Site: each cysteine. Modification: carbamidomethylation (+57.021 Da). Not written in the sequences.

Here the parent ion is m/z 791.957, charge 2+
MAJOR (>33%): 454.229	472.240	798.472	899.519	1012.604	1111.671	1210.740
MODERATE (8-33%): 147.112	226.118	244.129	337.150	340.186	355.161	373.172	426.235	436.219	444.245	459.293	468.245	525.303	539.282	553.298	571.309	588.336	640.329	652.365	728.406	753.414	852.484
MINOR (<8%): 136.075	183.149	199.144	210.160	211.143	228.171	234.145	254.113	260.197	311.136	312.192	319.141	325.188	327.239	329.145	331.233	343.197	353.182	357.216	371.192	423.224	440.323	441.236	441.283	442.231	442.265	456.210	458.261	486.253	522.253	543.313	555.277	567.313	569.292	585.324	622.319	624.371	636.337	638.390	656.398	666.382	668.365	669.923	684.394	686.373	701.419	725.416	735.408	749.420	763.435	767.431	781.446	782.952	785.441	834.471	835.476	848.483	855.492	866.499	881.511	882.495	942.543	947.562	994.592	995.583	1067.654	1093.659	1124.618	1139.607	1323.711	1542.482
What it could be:
1. EDKVVLTPLEQAIK | 0.99
Theoretical neutral mass: 1581.8978 Da; Intensity explained: 79%; Bond coverage: 12 of 13; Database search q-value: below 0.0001; Species: Flavobacterium johnsoniae; Order taken from the database: E1-D2
Fragment matches:
147.112  y1
183.149  internal-PL-CO
199.144  internal-VV
211.143  internal-PL
228.171  internal-KV
244.129  internal-DK
260.197  y2
311.136  internal-EQA-H2O
312.192  internal-LTP
327.239  internal-KVV
329.145  internal-EQA
331.233  y3
340.186  internal-PLE
343.197  internal-DKV
353.182  internal-LEQ-H2O
355.161  b3-H2O
371.192  internal-LEQ
373.172  b3
440.323  internal-KVVL
441.236  internal-TPLE
441.283  y4-H2O
442.231  internal-LEQA
442.265  y4-NH3
444.245  a4
454.229  b4-H2O
459.293  y4
468.245  internal-PLEQ
472.240  b4
539.282  internal-PLEQA
543.313  a5
553.298  b5-H2O
571.309  b5
588.336  y5
652.365  internal-PLEQAI
656.398  a6
666.382  b6-H2O
669.923  y12^2+
684.394  b6
701.419  y6
767.431  b7-H2O
781.446  y7-NH3
782.952  prec-H2O^2+
785.441  b7
798.472  y7
881.511  y8-H2O
882.495  b8
899.519  y8
994.592  y9-H2O
995.583  b9
1012.604  y9
1093.659  y10-H2O
1111.671  y10
1124.618  b10
1210.740  y11
1323.711  b12

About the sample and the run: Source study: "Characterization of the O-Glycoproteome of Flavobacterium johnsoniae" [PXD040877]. The sample originates from Flavobacterium johnsoniae UW101. The sample: strain: UW101; extract: SDS-PAGE gel bands, trypsin digest. Enzyme: trypsin. The instrument in this experiment was Orbitrap Fusion Lumos.